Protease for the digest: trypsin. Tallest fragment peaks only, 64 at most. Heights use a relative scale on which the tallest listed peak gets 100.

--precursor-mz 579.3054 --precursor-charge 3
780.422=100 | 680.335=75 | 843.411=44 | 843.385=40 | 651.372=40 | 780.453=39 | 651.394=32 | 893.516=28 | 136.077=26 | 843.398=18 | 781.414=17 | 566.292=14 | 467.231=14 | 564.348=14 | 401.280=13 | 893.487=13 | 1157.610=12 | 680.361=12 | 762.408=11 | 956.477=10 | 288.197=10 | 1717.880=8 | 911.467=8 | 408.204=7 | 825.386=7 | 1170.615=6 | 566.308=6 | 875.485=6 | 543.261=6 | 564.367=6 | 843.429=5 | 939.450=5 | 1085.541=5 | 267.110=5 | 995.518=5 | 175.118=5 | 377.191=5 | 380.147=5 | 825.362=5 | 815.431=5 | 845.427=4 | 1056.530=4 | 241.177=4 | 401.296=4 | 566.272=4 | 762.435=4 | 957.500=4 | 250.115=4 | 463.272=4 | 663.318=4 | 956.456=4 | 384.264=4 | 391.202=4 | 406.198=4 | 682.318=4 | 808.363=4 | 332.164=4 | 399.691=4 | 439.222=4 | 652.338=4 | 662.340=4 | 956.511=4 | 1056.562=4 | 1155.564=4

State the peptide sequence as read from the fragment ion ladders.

The precursor m/z of 579.3054 at charge 3+ translates to a neutral mass of 1734.894 Da.

y ladder from the C-terminus, baseline water + proton = 19.018:
y1 175.118: +156.100 = R
y2 288.197: +113.079 = L/I
y3 401.280: +113.083 = L/I
y4 564.348: +163.068 = Y
y5 651.372: +87.024 = S
y6 780.422: +129.050 = E
y7 893.516: +113.094 = L/I
y8 1056.562: +163.046 = Y
y9 1170.615: +114.053 = N
Last y ion to MH+: 565.29 = an unresolved gap

b series from the N-terminal end, starting value H+ (1.007):
b2 267.110: +266.103 = a gap, perhaps E + H
b4 467.231: +200.121 = a gap, perhaps L/I + S, or T + V
b5 566.292: +99.061 = V
b6 680.335: +114.043 = N
b7 843.398: +163.063 = Y
b8 956.477: +113.079 = L/I

The steps fix (266.103 Da)(200.121 Da)VNYLESYLLR, where a mass stands for residues that they leave open. Any L could be I.

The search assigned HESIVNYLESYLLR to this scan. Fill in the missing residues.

266.103 = HE (calculated 266.102)
200.121 = SI (calculated 200.116)
Peptide mass: 1734.894 Da (calculated).

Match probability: 0.99
Peak labels: 136.077 is immonium Y, 175.118 is y1, 267.110 is b2, 288.197 is y2, 332.164 is b6-NH3²⁺, 384.264 is y3-NH3, 401.280 is y3, 406.198 is int YLE, 467.231 is b4, 543.261 is b9²⁺, 564.348 is y4, 566.292 is b5, 651.372 is y5, 652.338 is a6, 663.318 is b6-NH3, 680.335 is b6, 762.408 is y6-H2O, 780.422 is y6, 781.414 is b13²⁺, 825.386 is b7-H2O, 843.398 is b7, 875.485 is y7-H2O, 893.516 is y7, 939.450 is b8-NH3, 956.477 is b8, 1056.562 is y8, 1085.541 is b9, 1170.615 is y9